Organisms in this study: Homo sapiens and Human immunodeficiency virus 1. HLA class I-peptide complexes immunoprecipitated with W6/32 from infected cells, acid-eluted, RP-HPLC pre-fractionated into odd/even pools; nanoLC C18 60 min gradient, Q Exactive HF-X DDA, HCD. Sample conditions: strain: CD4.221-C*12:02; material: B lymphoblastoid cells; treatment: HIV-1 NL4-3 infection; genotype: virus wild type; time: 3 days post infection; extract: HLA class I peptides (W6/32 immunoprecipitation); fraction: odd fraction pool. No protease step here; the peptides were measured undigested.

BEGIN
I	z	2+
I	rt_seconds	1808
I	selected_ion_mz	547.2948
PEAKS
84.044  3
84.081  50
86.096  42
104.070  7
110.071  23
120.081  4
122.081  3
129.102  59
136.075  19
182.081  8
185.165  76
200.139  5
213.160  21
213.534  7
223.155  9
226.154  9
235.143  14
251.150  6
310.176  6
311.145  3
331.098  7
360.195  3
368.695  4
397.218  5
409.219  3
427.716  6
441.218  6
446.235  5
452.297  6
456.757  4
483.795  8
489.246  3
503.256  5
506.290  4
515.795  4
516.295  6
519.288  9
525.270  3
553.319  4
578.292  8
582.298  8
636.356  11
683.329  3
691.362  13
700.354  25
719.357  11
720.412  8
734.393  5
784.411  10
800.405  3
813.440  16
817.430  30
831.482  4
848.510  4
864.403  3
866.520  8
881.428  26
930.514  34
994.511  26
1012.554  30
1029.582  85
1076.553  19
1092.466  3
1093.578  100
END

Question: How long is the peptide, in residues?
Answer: Length: 9 residues.

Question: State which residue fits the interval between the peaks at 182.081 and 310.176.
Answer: Gap 128.095: lysine (K), residue mass 128.095.

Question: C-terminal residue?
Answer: Tyrosine, Y.

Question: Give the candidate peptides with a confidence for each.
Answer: VIM(ox)RPGNKY, probability 0.99

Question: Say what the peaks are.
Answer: immonium K-17 at 84.08; immonium L/I at 86.10; immonium Y at 136.08; y1 at 182.08; a2 at 185.17; b2 at 213.16; y2 at 310.18; b3 at 360.20; int(PGNK) at 397.22; y7-64^2 at 409.22; y7^2 at 441.22; b4-64 at 452.30; b8^2 at 456.76; y8-17^2 at 489.25; b4 at 516.30; y5 at 578.29; b7-64 at 720.41; y6 at 734.39; b7 at 784.41; y7-64 at 817.43; b8-64 at 848.51; y7-17 at 864.40; y7 at 881.43; y8-64 at 930.51; y8 at 994.51; parent at 1093.58